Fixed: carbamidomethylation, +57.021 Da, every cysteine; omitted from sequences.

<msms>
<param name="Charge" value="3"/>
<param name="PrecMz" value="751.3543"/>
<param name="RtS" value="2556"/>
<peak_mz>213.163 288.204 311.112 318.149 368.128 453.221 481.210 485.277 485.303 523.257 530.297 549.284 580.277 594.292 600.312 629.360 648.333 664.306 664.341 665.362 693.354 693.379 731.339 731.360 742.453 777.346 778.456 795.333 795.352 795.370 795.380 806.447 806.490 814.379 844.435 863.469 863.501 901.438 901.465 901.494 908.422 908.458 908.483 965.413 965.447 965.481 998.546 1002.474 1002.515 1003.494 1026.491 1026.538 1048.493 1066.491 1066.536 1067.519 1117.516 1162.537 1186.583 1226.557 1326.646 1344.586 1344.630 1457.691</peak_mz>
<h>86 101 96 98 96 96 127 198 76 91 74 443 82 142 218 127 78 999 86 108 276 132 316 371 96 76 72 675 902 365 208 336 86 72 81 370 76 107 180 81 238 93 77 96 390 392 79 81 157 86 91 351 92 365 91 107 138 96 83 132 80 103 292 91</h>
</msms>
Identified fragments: {"y2 +LR": 288.204, "y4 +NM[+15.9949]": 549.284, "y5 +D": 664.306, "y6 +M": 795.352, "y7 +L": 908.422, "y8 +G": 965.447, "y9 +T": 1066.491, "b2 +LV": 213.163, "b4 +YM[+15.9949]": 523.257, "b5 +G": 580.277, "b6 +L": 693.354, "b7 +L": 806.447, "b8 +G": 863.469, "b9 +Y": 1026.538, "b10 +C": 1186.583, "b12 +TG": 1344.630, "b13 +L": 1457.691, "y5-CH4SO": 600.312, "y6-H2O": 777.346, "y7-CH4SO": 844.435, "y9-H2O": 1048.493, "y10-CH4SO": 1162.537, "b7-CH4SO": 742.453, "b12-H2O": 1326.646, "a7": 778.456, "int(M[+15.9949]GL)": 318.149, "int(YM[+15.9949]G)": 368.128, "int(YM[+15.9949]GL)": 481.210}
Hits:
  LVYM[+15.9949]GLLGYCTGLMDNM[+15.9949]LR, 99%
Mods: oxidation on M4 and oxidation on M17
Elemental formula: C97H158N24O29S4
Monoisotopic mass: 2251.0509 Da
Share of listed intensity explained: 55%
Bonds covered: 14 of 18
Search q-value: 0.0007
Taxon: Mus musculus
Observed mass: 2251.041 Da

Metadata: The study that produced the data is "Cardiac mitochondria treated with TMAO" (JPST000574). The biological material was derived from Mus musculus. Sample conditions: run type: fraction series; material: cardiac mitochondria; extract: SDS-PAGE in-gel tryptic digest. Proteins were digested with trypsin. Analysis was carried out on TripleTOF 5600.